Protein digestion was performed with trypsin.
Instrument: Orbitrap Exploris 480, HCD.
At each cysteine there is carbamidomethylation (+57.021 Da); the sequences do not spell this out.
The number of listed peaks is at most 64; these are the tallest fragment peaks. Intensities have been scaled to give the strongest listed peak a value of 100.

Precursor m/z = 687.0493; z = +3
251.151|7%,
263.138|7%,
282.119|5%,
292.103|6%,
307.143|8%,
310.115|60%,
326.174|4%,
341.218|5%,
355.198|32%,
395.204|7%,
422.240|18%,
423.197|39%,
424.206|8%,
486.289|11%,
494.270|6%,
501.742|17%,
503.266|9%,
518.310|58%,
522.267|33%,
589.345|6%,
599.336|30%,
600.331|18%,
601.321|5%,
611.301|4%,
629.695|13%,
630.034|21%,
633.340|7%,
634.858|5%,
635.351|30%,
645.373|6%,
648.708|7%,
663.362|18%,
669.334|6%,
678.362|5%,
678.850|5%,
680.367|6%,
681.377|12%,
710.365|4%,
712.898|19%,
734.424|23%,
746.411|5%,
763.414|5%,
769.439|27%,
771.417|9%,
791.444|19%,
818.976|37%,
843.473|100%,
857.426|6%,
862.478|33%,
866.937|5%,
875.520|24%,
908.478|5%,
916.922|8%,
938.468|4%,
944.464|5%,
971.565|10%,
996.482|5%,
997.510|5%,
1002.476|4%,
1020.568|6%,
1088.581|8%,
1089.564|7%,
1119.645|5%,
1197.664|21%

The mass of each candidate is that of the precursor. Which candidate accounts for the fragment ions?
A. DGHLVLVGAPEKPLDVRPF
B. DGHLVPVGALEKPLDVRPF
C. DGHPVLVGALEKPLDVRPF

Option: A; peptide: DGHLVLVGAPEKPLDVRPF.

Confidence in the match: 0.99
Marked peaks:
- 251.151: int(HL)
- 263.138: y2
- 282.119: a3
- 292.103: b3-H2O
- 310.115: b3
- 326.174: int(PLD)
- 341.218: int(LVGA)
- 355.198: int(PEK)
- 395.204: a4
- 422.240: y7^2
- 423.197: b4
- 486.289: y8^2
- 494.270: a5
- 518.310: y4
- 522.267: b5
- 599.336: y10^2
- 600.331: b12-NH3^2
- 633.340: y5
- 634.858: y11^2
- 635.351: b6
- 648.708: y18^3
- 663.362: y12^2
- 680.367: int(PEKPLD)
- 681.377: parent-NH3^3
- 712.898: y13^2
- 734.424: b7
- 746.411: y6
- 769.439: y14^2
- 771.417: b15^2
- 791.444: b8
- 818.976: y15^2
- 843.473: y7
- 862.478: b9
- 875.520: y16^2
- 971.565: y8
- 1088.581: b11
- 1197.664: y10